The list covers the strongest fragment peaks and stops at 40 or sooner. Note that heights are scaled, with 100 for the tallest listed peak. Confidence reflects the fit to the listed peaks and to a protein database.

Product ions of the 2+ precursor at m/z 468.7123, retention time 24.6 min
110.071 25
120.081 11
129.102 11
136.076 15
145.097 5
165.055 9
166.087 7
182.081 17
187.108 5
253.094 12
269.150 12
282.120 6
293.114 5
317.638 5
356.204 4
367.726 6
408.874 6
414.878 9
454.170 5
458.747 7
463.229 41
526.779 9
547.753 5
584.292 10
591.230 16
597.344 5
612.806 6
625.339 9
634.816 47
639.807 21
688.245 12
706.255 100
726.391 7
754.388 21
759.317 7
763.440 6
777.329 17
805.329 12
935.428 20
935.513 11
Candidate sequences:
1) DHNSHDVL (95%)
Modified residues: none; Formula: C38H57N13O15; Bonds covered: 5 of 7; Protein: Exonuclease 3'-5' domain-containing protein 2 (EXD2, Q9NVH0); Protein positions: 449-456; Protein's organism: Homo sapiens; Stretches of unproven order: D1-H2, N3-S4
Assigned peaks:
253.094: b2
454.170: b4
591.230: b5
706.255: b6
805.329: b7
688.245: b6-H2O
777.329: a7
110.071: Imm-H

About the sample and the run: The biological material was derived from Homo sapiens. Sample details: material: primary tumor tissue (colon); clinical group: colorectal adenocarcinoma; extract: HLA class I peptides (W6/32 immunoprecipitation). Enzyme field: none; sample not digested. MS/MS acquired on Orbitrap Ascend.